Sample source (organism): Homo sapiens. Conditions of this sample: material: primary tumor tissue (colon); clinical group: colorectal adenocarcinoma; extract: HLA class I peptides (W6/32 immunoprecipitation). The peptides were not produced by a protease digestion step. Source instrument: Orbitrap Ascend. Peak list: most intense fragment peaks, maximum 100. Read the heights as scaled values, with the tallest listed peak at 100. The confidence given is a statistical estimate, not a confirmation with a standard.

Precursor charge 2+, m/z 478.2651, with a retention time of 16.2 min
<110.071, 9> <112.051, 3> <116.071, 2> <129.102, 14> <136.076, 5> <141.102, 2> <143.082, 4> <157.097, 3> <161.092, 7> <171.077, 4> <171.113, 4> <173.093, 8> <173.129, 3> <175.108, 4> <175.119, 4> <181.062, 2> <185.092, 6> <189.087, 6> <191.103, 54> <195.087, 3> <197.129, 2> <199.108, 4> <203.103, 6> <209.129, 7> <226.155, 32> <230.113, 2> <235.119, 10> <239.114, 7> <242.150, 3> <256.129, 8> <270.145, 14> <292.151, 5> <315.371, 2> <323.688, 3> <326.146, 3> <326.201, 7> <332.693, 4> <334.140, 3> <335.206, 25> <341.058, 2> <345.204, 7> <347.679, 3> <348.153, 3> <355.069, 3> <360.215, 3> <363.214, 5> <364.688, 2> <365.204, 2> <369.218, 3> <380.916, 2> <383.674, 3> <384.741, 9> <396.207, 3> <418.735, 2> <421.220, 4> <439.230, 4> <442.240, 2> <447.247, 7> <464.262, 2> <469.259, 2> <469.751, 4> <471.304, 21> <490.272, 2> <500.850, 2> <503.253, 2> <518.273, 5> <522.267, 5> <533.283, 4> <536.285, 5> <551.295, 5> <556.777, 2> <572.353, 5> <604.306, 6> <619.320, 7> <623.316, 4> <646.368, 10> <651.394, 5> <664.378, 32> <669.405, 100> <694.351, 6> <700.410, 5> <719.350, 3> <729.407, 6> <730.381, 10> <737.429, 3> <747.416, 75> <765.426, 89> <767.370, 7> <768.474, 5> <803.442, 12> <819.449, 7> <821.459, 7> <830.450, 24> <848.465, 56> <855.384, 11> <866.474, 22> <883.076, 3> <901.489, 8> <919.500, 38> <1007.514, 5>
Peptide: KPHTSLTTA (99%)
Chemical formula: C41H70N12O14 | Mass error: +2.3 ppm | Matched intensity: 51% | Backbone bonds with an ion: 7 of 8 | Taxon: Homo sapiens
Peak labels: 110.071 H immonium, 161.092 int. TS-CO, 171.077 int. TS-H2O, 173.093 y2-H2O+, 175.108 int. TT-CO, 185.092 int. TT-H2O, 189.087 int. TS, 191.103 y2+, 203.103 int. TT, 209.129 b2-NH3+, 226.155 b2+, 235.119 int. PH, 239.114 int. HT, 292.151 y3+, 323.688 b6-H2O++, 326.146 int. HTS, 332.693 b6++, 345.204 b3-H2O+, 363.214 b3+, 439.230 int. HTSL, 464.262 b4+, 469.259 precursor-H2O++, 469.751 precursor-NH3++, 533.283 b5-H2O+, 536.285 int. PHTSL, 551.295 b5+, 646.368 b6-H2O+, 664.378 b6+, 730.381 y7+, 737.429 a7+, 747.416 b7-H2O+, 765.426 b7+, 848.465 b8-H2O+, 866.474 b8+